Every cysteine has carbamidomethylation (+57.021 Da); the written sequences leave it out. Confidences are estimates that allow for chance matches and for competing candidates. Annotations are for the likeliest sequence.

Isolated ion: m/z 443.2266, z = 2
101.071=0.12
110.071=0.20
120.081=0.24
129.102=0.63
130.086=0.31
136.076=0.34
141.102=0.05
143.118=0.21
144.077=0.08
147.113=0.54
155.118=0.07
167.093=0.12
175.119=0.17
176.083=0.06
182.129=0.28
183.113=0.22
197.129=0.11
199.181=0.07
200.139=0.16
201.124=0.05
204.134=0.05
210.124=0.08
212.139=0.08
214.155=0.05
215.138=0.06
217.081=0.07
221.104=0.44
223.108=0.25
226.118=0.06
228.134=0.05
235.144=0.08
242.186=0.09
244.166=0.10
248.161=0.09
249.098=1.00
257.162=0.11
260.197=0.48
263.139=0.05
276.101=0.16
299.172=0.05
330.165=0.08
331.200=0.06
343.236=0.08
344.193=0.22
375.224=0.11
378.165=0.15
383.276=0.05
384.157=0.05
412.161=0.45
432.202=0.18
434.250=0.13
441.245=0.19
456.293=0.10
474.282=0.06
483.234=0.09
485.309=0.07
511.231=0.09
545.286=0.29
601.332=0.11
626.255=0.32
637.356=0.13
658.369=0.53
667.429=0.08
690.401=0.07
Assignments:
y(1): 147.113
y(2): 260.197
y(3): 375.224
y(5): 637.356
b(2): 249.098
b(3): 412.161
b(4): 511.231
b(5): 626.255
y(1)-H2O: 129.102
y(1)-NH3: 130.086
y(2)-H2O: 242.186
a(2): 221.104
a(4): 483.234
int YVD: 378.165
Q immonium: 101.071
H immonium: 110.071
Y immonium: 136.076
Putative peptide: [-17.0265]-QHYVDLK
Posterior probability: 0.99
Competing matches: none close
Mods: cyclisation to pyroglutamate on the N-terminus
Chemical formula: C41H60N10O12
Precursor error: -0.6 ppm
Bond coverage: 5 of 6
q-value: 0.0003
From protein: Nucleoside diphosphate kinase (NME2, A0A9L0SKQ6)
Precursor neutral mass: 884.439 Da
Order not fixed by the main ion series: Q1-H2

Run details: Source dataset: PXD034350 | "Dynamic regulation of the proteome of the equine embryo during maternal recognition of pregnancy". Source species: Equus caballus. Recorded for this sample: material: embryo (conceptus). Peptides were generated by digestion with trypsin. Run on Q Exactive HF, fragmented with HCD.